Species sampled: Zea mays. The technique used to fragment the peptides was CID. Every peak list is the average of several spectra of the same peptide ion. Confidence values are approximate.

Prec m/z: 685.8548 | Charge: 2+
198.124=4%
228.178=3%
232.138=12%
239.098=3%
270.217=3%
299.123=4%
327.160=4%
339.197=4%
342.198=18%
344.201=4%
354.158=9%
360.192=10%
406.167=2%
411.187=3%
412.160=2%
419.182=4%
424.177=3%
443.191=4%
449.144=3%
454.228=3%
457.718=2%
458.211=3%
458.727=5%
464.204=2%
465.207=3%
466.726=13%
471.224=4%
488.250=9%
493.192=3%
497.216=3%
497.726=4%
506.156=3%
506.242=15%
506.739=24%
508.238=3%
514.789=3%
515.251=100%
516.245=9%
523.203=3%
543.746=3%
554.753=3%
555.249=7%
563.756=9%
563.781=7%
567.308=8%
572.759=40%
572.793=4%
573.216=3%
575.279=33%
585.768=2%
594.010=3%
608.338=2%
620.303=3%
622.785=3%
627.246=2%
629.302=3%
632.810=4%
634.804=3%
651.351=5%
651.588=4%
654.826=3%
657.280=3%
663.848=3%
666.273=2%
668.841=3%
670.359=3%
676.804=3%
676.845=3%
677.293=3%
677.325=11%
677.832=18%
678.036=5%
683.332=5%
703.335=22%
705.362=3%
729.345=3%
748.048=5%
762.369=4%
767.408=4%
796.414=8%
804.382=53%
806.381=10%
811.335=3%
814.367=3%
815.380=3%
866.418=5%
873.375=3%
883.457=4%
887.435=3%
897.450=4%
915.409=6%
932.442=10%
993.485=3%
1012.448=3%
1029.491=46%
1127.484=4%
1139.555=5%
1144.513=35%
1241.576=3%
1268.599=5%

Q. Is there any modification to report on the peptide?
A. No reportable modification.

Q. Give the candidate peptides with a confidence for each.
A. LLDPQTQSQQGR
Conf.: 0.99
Competing matches: none in contention

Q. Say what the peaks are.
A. 232.138 is y2, 327.160 is internal-PQT, 342.198 is b3, 360.192 is y3, 454.228 is internal-LDPQ, 457.718 is y8-H2O 2+, 458.211 is y8-NH3 2+, 466.726 is y8 2+, 471.224 is y4-NH3, 488.250 is y4, 506.242 is y9-H2O 2+, 506.739 is y9-NH3 2+, 515.251 is y9 2+, 563.756 is y10-H2O 2+, 567.308 is b5, 572.759 is y10 2+, 575.279 is y5, 620.303 is y11-H2O 2+, 629.302 is y11 2+, 676.845 is prec-H2O 2+, 677.325 is prec-NH3 2+, 677.832 is prec-NH3 2+ isotope, 703.335 is y6, 796.414 is b7, 804.382 is y7, 866.418 is b8-NH3, 883.457 is b8, 915.409 is y8-NH3, 932.442 is y8, 993.485 is b9-H2O, 1012.448 is y9-NH3, 1029.491 is y9, 1127.484 is y10-NH3, 1139.555 is b10, 1144.513 is y10